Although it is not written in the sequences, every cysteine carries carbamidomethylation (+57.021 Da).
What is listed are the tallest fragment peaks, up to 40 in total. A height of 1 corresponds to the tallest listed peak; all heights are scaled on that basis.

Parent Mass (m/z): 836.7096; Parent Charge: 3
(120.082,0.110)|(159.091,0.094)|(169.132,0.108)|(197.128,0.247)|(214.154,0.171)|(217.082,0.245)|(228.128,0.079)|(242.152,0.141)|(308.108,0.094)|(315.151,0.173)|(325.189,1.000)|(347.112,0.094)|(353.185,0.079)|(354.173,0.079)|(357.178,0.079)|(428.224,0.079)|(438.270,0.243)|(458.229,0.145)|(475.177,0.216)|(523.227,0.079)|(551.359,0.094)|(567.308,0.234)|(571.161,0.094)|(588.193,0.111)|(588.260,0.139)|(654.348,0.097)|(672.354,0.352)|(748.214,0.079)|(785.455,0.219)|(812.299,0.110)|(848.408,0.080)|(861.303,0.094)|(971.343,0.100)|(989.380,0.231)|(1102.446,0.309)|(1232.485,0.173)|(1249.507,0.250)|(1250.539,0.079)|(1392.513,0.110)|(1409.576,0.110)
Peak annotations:
int PVQ	325.189
y6	672.354
b9	1102.446
b10	1249.507
int PV	197.128
y2-H2O	217.082
int QIPV	438.270
b8	989.380
y7	785.455
int CWQ	475.177
b10-NH3	1232.485
a2	214.154
y4-H2O	458.229
b2	242.152
int CWQI	588.260
imm. F	120.082
b7-NH3	812.299
b11-NH3	1392.513
int PV-CO	169.132
b8-H2O	971.343
y6-H2O	654.348
imm. W	159.091
int FC	308.108
b3	357.178
Shortlist:
- LQDDNDQCLFCWQIPVQIES, 0.90
Chemical formula: C108H162N28O37S2
Precursor mass error: -1.1 ppm
Measured neutral mass: 2507.107 Da
Order not shown by the fragments: L1-Q2, D4-C8, C11-Q13, P15-S20

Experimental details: The sample was obtained from Sus scrofa domesticus. Conditions of this sample: material: spermatozoa. Digestion was done with trypsin. Mass spectrometer: TripleTOF 5600.